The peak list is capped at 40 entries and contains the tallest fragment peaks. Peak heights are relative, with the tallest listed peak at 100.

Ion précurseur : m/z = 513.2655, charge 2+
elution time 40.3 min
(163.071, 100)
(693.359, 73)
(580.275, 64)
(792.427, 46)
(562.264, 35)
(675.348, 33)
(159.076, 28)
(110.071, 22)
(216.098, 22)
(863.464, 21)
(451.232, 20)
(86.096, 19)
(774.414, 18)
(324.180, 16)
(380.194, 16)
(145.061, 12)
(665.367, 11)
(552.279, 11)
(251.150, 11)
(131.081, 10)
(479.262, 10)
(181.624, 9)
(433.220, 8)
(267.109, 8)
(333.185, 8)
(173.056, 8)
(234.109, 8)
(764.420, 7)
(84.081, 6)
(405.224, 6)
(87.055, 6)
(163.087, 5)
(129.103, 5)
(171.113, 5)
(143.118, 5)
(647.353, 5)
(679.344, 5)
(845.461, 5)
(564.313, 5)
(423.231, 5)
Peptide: EAIHEIVASG
How sure: confident
Error: -2.4 ppm | Bond coverage: 5 of 9 | Protein match: Coatomer subunit gamma (At4g34450, Q0WW26) | Taxon: Arabidopsis thaliana | Observed mass: 1024.516 Da | Residues whose order the peaks leave open: E1-H4, S9-G10
Fragment annotation:
(163.071, 100) [y2]
(693.359, 73) [b6]
(580.275, 64) [b5]
(792.427, 46) [b7]
(562.264, 35) [b5-H2O]
(675.348, 33) [b6-H2O]
(159.076, 28) [internal-AS]
(110.071, 22) [immonium H]
(216.098, 22) [y3-H2O]
(863.464, 21) [b8]
(451.232, 20) [b4]
(86.096, 19) [immonium L/I]
(774.414, 18) [b7-H2O]
(324.180, 16) [none]
(380.194, 16) [internal-IHE]
(145.061, 12) [y2-H2O]
(665.367, 11) [a6]
(552.279, 11) [a5]
(251.150, 11) [internal-IH]
(131.081, 10) [internal-AS-CO]
(479.262, 10) [internal-HEIV]
(181.624, 9) [none]
(433.220, 8) [b4-H2O]
(267.109, 8) [internal-HE]
(333.185, 8) [none]
(173.056, 8) [none]
(234.109, 8) [y3]
(764.420, 7) [none]
(84.081, 6) [none]
(405.224, 6) [none]
(87.055, 6) [none]
(163.087, 5) [none]
(129.103, 5) [none]
(171.113, 5) [internal-VA]
(143.118, 5) [internal-VA-CO]
(647.353, 5) [none]
(679.344, 5) [none]
(845.461, 5) [b8-H2O]
(564.313, 5) [none]
(423.231, 5) [b8-H2O²⁺]

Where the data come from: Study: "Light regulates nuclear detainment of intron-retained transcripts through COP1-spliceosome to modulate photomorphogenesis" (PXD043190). The specimen is from Arabidopsis thaliana. Conditions of this sample: genotype: DCS1 overexpression (YFP tag); treatment: immunoprecipitation bait DCS1 (YFP tag). Cleavage enzyme: trypsin. The mass spectrometer used was Orbitrap Fusion, with HCD as the fragmentation method.